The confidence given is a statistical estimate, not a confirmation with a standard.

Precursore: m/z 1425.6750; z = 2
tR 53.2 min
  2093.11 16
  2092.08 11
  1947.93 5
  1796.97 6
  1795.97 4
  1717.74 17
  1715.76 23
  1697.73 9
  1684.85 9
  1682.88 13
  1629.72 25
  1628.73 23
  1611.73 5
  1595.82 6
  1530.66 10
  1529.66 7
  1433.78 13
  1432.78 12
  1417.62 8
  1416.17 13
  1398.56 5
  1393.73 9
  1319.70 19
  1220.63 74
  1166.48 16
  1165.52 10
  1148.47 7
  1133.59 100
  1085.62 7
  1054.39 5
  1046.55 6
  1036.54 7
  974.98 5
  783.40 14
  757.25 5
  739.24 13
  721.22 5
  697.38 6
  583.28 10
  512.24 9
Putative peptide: C[+57.0215]SSSSSYPAQISYLVSPPGVSIASYSR, very likely
Modifications: carbamidomethylation on C1; Formula: C124H192N32O43S; Theoretical neutral mass: 2849.3542 Da; Bonds covered: 12 of 26; Protein match: Ly6/PLAUR domain-containing protein 4 (LYPD4, Q6UWN0); Residues: 82-108; Observed mass: 2849.335 Da; Residues the ladder does not order: C1-Y7, P8-Q10, P18-V20, S21-I22, S24-R27
Peak identities: 512.24 (y4); 583.28 (y5); 783.40 (y7); 1036.54 (y10); 1046.55 (y20^2); 1133.59 (y11); 1220.63 (y12); 1319.70 (y13); 1432.78 (y14); 1433.78 (y14+i); 1595.82 (y15); 1682.88 (y16); 1795.97 (y17); 1796.97 (y17+i); 2092.08 (y20)

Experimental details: Species of origin: Homo sapiens. Method used for fragmentation: HCD.